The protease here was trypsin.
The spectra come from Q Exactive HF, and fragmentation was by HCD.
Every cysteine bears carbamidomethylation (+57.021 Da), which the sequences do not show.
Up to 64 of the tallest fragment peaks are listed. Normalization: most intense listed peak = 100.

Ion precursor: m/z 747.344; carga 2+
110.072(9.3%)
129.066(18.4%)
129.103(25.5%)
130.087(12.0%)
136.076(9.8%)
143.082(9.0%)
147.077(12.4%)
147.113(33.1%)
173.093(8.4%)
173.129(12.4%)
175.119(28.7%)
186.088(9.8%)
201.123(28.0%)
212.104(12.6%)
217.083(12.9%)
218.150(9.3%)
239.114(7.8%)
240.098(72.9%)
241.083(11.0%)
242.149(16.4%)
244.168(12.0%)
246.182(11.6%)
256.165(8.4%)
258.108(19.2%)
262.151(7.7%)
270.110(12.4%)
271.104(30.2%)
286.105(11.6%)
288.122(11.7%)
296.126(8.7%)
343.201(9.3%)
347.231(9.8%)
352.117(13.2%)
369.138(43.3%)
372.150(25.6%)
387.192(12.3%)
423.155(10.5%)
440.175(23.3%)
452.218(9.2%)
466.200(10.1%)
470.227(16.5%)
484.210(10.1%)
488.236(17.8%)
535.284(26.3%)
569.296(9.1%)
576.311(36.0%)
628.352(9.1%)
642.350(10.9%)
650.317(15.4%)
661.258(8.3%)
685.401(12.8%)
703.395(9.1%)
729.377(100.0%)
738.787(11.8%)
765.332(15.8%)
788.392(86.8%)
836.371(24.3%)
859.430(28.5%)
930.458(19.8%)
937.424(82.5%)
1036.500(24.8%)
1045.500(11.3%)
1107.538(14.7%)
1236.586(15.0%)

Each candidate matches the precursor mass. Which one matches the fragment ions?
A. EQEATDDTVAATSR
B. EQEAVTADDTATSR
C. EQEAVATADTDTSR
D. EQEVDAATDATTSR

EQEAVTADDTATSR, choice B. How many b and y ions does each candidate match? 6 for A, 11 for B, 8 for C and 7 for D.

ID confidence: very high
Identified fragments: y_1 +R 175.119, y_2 +S 262.151, y_5 +TAT 535.284, y_6 +D 650.317, y_7 +D 765.332, y_8 +A 836.371, y_9 +T 937.424, y_10 +V 1036.500, y_11 +A 1107.538, y_12 +E 1236.586, b_2 +EQ 258.108, b_2-H2O 240.098, b_2-NH3 241.083, b_3-H2O 369.138, b_4-H2O 440.175, int TAD-H2O 270.110, int TAD 288.122, int AVTA 343.201